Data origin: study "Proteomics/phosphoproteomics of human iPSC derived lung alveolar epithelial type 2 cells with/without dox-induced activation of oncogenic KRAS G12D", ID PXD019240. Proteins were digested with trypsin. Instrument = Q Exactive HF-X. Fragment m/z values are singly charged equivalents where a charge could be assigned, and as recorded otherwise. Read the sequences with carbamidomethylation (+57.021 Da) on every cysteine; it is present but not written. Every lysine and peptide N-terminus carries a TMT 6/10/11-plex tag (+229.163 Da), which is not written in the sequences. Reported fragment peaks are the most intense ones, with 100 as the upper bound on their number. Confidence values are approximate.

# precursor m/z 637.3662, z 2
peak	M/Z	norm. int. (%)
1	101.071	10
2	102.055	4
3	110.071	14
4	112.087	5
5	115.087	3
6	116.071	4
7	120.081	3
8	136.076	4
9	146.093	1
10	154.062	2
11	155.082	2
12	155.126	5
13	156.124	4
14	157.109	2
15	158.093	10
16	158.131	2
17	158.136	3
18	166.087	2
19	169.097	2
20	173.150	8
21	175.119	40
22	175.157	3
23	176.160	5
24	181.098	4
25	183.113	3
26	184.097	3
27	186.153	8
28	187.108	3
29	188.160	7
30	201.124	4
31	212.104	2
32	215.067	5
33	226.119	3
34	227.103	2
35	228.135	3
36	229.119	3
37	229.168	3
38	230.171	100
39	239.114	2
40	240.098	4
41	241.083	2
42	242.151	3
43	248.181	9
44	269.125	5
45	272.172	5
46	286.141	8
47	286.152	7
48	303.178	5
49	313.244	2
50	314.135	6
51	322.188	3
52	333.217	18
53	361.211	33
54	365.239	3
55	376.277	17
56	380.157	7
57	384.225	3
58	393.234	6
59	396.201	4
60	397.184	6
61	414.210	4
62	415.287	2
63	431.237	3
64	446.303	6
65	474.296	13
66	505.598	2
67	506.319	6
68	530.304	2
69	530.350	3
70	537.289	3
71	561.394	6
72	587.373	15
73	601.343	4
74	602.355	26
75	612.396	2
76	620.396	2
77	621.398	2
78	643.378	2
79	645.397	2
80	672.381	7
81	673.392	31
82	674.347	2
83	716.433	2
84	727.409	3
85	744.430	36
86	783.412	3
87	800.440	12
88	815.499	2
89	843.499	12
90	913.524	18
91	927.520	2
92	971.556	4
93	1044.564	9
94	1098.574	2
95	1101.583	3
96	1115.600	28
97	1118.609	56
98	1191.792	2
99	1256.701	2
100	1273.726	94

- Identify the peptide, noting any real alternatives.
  {"MIQAAVQQR": "99%"}

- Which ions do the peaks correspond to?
  101.071 -> imm(Q), 112.087 -> imm(R-NH3), 157.109 -> y1-H2O, 158.093 -> y1-NH3, 175.119 -> y1, 230.171 -> whole tag, 242.151 -> int. AAV, 286.152 -> y2-NH3, 303.178 -> y2, 333.217 -> a1, 361.211 -> b1, 384.225 -> int. IQAA, 414.210 -> y3-NH3, 431.237 -> y3, 446.303 -> a2, 474.296 -> b2, 530.304 -> y4, 601.343 -> y5, 602.355 -> b3, 645.397 -> a4, 672.381 -> y6, 673.392 -> b4, 716.433 -> a5, 727.409 -> b5-NH3, 744.430 -> b5, 783.412 -> y7-NH3, 800.440 -> y7, 815.499 -> a6, 843.499 -> b6, 913.524 -> y8, 971.556 -> b7, 1273.726 -> prec

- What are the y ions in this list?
  y1, y2, y3, y4, y5, y6, y7 and y8.

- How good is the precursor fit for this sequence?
  Against the calculated m/z of 637.3660, the error is +0.2 ppm.

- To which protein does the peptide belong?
  Sedoheptulokinase (SHPK, Q9UHJ6), residues 354 to 362.